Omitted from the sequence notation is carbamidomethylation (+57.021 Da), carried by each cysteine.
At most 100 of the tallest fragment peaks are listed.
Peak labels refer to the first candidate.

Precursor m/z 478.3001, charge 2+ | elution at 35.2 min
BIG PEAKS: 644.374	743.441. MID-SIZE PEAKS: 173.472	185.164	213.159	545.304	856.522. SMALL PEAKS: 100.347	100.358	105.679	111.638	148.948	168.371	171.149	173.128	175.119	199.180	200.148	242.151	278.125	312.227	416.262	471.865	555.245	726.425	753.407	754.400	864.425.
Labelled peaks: 175.119 -> y1 +R, 416.262 -> y3 +QL, 545.304 -> y4 +E, 644.374 -> y5 +V, 743.441 -> y6 +V, 856.522 -> y7 +L, 213.159 -> b2 +VL, 312.227 -> b3 +V, 185.164 -> a2, 242.151 -> internal QL
Interpretation: VLVVEQLR (secure)
PTMs: none
Calculated mass: 954.5862 Da
Source protein: CAF assembly factor complex large subunit Pcf1 (pcf1, B6K6E2)
Residues: 502-509
Measured neutral mass: 954.586 Da

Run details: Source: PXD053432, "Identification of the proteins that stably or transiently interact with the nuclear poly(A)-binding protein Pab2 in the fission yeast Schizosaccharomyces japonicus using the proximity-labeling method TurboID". Species sampled: Schizosaccharomyces japonicus. Cells lysed in RIPA buffer; biotinylated proteins captured on streptavidin beads, trypsin-digested, desalted on SOLAµ plates; label-free nanoLC-MS/MS (Easy-nLC 1200, 60-min C18 gradient) on Orbitrap Fusion; MaxQuant search. Sample conditions: material: vegetative cells; genotype: Pab2-TurboID fusion; treatment: bait: Pab2-TurboID proximity labeling; extract: streptavidin enrichment of biotinylated proteins. Digestion: trypsin. Instrument: Orbitrap Fusion, HCD.